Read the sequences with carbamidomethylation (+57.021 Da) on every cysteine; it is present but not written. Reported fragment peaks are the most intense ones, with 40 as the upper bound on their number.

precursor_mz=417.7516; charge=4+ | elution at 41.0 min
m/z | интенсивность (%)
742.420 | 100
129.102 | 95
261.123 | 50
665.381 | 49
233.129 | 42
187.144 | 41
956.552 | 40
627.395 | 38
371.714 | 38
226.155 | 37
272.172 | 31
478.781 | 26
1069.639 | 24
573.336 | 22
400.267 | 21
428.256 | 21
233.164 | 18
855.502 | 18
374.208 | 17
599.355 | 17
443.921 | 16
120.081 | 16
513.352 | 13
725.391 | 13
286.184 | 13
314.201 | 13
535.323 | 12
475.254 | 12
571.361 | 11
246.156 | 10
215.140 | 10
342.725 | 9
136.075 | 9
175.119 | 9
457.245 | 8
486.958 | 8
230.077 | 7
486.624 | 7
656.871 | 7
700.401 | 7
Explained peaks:
m/z 136.075: Y immonium
m/z 175.119: y1
m/z 187.144: internal IT-CO
m/z 215.140: internal IT
m/z 226.155: internal PK
m/z 230.077: internal N(deam)N
m/z 233.129: internal PY-CO
m/z 261.123: internal PY
m/z 272.172: y2
m/z 314.201: y5(2+)
m/z 371.714: y6(2+)
m/z 374.208: internal PYI
m/z 400.267: y3
m/z 428.256: y7(2+)
m/z 443.921: y11(3+)
m/z 475.254: internal PYIT
m/z 478.781: y8(2+)
m/z 486.624: y12(3+)
m/z 486.958: y12(3+)+i
m/z 513.352: y4
m/z 535.323: y9(2+)
m/z 571.361: a5
m/z 599.355: b5
m/z 627.395: y5
m/z 656.871: y11-NH3(2+)
m/z 665.381: y11(2+)
m/z 700.401: internal PKPYIT
m/z 725.391: y6-NH3
m/z 742.420: y6
m/z 855.502: y7
m/z 956.552: y8
m/z 1069.639: y9
ID: LPKPYITIN(deam)NLKPR (99%)
Mods: deamidation on N9
Elemental formula: C78H130N20O20
Calculated monoisotopic mass: 1666.9770 Da
Share of listed intensity explained: 80%
Backbone bonds with an ion: 11 of 13
Protein's organism: Homo sapiens
Neutral mass: 1666.977 Da
Order not shown by the fragments: L1-P2, P4-Y5

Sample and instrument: The sample was prepared from Homo sapiens. Digestion of the proteins employed trypsin. Which fragmentation method? HCD.